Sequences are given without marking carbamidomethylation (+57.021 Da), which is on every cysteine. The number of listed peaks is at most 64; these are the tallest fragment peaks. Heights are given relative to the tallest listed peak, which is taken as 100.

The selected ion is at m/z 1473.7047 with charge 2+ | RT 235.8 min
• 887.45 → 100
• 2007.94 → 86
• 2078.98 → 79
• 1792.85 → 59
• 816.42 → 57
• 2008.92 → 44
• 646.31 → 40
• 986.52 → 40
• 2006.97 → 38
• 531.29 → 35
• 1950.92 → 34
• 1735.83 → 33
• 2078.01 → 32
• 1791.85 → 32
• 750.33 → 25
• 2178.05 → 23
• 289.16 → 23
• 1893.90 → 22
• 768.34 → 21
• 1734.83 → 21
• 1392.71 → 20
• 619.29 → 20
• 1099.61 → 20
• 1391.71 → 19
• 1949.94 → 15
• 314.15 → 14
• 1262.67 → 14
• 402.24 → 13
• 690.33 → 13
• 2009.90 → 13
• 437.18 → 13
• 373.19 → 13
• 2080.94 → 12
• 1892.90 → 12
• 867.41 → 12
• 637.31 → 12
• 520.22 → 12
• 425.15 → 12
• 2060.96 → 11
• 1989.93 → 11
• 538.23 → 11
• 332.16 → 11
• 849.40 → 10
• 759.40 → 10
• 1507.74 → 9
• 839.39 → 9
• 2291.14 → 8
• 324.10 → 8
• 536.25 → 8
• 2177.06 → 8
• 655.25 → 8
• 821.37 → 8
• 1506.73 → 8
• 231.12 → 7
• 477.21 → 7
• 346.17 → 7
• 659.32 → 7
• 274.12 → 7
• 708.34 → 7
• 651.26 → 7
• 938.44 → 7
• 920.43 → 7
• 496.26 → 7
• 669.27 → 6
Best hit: MKLELAQFDELEAFSQFASDLDAATR
Confidence in the match: low, 60%
Next best: SMLAM[Oxidation]ATRYQGNVNGIIGLHQCDQPR (very low, 5%)
The fragments do not clearly separate these candidates.
Explained peaks under the best match: b15-H2O at 1734.83, b15-NH3 at 1735.83

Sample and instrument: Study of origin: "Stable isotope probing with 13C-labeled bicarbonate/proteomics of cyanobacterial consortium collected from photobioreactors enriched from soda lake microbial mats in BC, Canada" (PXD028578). Conditions of this sample: organism: cyanobacterial consortium (Candidatus Phormidium alkaliphilum with heterotrophic bacteria); material: cell pellet; treatment: 13C-bicarbonate (2% 13C); setting: stirred photobioreactor, 16:8 h light:dark. The proteins underwent trypsin digestion. Fragment spectra were generated by HCD and measured on Q Exactive.